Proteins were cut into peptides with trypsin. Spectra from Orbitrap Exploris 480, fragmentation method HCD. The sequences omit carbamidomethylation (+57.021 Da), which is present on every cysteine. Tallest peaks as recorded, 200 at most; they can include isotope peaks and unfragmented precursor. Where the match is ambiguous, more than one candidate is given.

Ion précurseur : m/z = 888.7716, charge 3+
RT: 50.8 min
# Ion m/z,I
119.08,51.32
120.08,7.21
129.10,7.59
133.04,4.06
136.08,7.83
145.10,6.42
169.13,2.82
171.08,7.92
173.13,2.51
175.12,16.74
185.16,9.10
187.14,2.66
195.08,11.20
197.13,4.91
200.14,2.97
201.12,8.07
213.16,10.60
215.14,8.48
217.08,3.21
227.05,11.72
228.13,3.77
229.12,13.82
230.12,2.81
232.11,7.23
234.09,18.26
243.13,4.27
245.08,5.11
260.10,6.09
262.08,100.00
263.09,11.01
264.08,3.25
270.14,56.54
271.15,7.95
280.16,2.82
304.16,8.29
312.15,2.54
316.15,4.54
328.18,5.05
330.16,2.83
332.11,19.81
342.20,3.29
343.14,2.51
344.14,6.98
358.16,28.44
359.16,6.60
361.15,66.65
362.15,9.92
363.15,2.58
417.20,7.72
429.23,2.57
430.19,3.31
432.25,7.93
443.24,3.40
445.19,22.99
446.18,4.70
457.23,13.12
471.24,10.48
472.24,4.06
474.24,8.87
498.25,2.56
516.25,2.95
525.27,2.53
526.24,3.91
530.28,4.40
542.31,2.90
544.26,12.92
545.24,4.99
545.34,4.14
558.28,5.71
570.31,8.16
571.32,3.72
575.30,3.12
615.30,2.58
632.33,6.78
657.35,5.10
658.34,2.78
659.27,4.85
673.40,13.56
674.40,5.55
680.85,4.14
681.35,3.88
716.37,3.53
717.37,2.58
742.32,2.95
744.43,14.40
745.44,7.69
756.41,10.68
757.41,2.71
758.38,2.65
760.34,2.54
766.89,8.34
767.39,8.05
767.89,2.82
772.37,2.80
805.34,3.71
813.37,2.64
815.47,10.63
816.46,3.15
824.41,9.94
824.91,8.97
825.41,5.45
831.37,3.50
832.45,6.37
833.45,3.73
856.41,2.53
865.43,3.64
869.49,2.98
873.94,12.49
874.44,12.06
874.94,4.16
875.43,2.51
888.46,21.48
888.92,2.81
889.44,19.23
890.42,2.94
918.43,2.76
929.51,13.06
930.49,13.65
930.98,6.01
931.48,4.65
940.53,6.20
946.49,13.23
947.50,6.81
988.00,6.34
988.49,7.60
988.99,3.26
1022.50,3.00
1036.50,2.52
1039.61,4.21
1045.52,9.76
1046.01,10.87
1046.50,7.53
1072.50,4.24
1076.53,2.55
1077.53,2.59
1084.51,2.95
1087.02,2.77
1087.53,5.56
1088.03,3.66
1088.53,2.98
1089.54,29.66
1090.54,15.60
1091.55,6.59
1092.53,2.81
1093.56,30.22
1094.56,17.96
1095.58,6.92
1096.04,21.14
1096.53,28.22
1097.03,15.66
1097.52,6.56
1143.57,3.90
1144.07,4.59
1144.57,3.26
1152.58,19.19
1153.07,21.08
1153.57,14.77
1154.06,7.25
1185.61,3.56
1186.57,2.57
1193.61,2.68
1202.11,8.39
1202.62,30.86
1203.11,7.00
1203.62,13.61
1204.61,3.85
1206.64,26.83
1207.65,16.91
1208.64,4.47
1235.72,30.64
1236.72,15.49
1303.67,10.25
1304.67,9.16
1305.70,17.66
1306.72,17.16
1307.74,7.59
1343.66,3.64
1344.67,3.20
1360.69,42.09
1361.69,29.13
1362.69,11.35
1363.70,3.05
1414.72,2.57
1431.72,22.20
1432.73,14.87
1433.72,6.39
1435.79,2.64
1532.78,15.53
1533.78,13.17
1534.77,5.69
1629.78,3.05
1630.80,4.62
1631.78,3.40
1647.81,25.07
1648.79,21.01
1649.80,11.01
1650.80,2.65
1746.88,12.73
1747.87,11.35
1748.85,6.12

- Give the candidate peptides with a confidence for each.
  TCVITDDIVDTAGTLCNAAGALKER
Assignment confidence: almost certain

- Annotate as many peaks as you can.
  262.08 is b2; 361.15 is b3; 1360.69 is y13; 1202.62 is y11; 1089.54 is y10; 1361.69 is y13 M+1; 1096.53 is y21^2+ M+1; 1647.81 is y16; 445.19 is internal-ITDD; 1431.72 is y14; 1096.04 is y21^2+; 1153.07 is y22^2+ M+1; 332.11 is internal-TDD; 1152.58 is y22^2+; 234.09 is a2; 175.12 is y1; 1097.03 is y21^2+ M+2; 1090.54 is y10 M+1; 1532.78 is y15; 1432.73 is y14 M+1; 1153.57 is y22^2+ M+2; 744.43 is y7; 930.49 is y18^2+; 1203.62 is y11 M+1; 673.40 is y6; 1533.78 is y15 M+1; 929.51 is y9; 1746.88 is y17; 873.94 is y17^2+; 874.44 is y17^2+ M+1; 1362.69 is y13 M+2; 263.09 is b2 M+1; 815.47 is y8; 213.16 is internal-VI; 1303.67 is y12; 824.41 is y16^2+; 362.15 is b3 M+1; 1045.52 is y20^2+; 1304.67 is y12 M+1; 185.16 is internal-VI-CO; 824.91 is y16^2+ M+1; 474.24 is b4; 215.14 is internal-IT; 1202.11 is y23^2+; 766.89 is y15^2+; 304.16 is y2; 767.39 is y15^2+ M+1; 432.25 is y3; 745.44 is y7 M+1; 232.11 is internal-CV-CO; 344.14 is internal-DDI; 1091.55 is y10 M+2; 988.00 is y19^2+; 260.10 is internal-CV; 1087.53 is y21-NH3^2+; 674.40 is y6 M+1; 825.41 is y16^2+ M+2; 328.18 is internal-DIV; 197.13 is internal-IT-H2O; 1144.07 is y22-H2O^2+ M+1; 316.15 is internal-VDT; 1072.50 is y10-NH3; 874.94 is y17^2+ M+2; 545.34 is y4; 680.85 is y13^2+; 133.04 is imm. C(cam); 1143.57 is y22-H2O^2+; 681.35 is y13^2+ M+1; 1204.61 is y11 M+2; 805.34 is b7; 1088.03 is y21-NH3^2+ M+1; 1343.66 is y13-NH3; 865.43 is y17-NH3^2+; 1185.61 is y11-NH3; 716.37 is y14^2+; 1144.57 is y22-H2O^2+ M+2; 217.08 is internal-TD; 1344.67 is y13-NH3 M+1; 1363.70 is y13 M+3; 1629.78 is y16-H2O; 1088.53 is y21-NH3^2+ M+2; 890.42 is a8; 330.16 is internal-ITD; 767.89 is y15^2+ M+2; 1087.02 is y21-H2O^2+; 918.43 is b8; 1193.61 is y23-NH3^2+; 187.14 is internal-IT-CO; 758.38 is y15-NH3^2+; 312.15 is internal-ITD-H2O; 1036.50 is y20-H2O^2+; 343.14 is b3-H2O
Further peaks fit a co-eluting peptide: IDEIVIFNSLGSEAIR, charge 2, m/z 888.49; its peaks: 229.12 is b2; 358.16 is b3; 471.24 is b4; 570.31 is b5; 632.33 is y6; 832.45 is y8; 946.49 is y9; 1093.56 is y10; 1206.64 is y11